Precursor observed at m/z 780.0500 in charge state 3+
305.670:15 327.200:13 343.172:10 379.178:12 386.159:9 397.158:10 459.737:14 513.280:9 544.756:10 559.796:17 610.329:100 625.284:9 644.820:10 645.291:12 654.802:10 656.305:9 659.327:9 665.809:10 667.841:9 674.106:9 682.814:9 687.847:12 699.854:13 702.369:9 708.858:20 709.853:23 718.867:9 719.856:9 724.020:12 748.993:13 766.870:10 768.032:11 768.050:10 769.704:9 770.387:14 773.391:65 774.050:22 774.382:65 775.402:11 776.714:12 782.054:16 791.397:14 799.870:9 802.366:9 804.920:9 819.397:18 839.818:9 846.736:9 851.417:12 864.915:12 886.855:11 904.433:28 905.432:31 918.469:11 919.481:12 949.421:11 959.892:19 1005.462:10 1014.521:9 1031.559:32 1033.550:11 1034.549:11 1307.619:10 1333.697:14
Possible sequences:
* KDLYANNVLSGGTTMYPGIAD(-18.01)R	40%
* something unlisted	60%
Measured neutral mass: 2337.128 Da
Fragment matches: 610.329 [y6], 774.382 [prec-NH3^3], 773.391 [y7], 1031.559 [b9], 905.432 [y8 iso1], 904.433 [y8], 774.050 [prec-H2O^3], 708.858 [b14-H2O^2], 819.397 [b7], 559.796 [b10^2], 305.670 [y6^2], 459.737 [b8^2], 327.200 [NVL internal], 864.915 [b16^2], 645.291 [y13-H2O^2], 919.481 [b8 iso1], 918.469 [b8], 1307.619 [y13], 343.172 [y3], 544.756 [y10-H2O^2], 1014.521 [b9-NH3], 802.366 [b7-NH3], 513.280 [y5]

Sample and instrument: The sample was prepared from Homo sapiens. Experimental condition: material: esophagogastric junction tissue. Peptides were generated by digestion with trypsin. Measured on autoflex.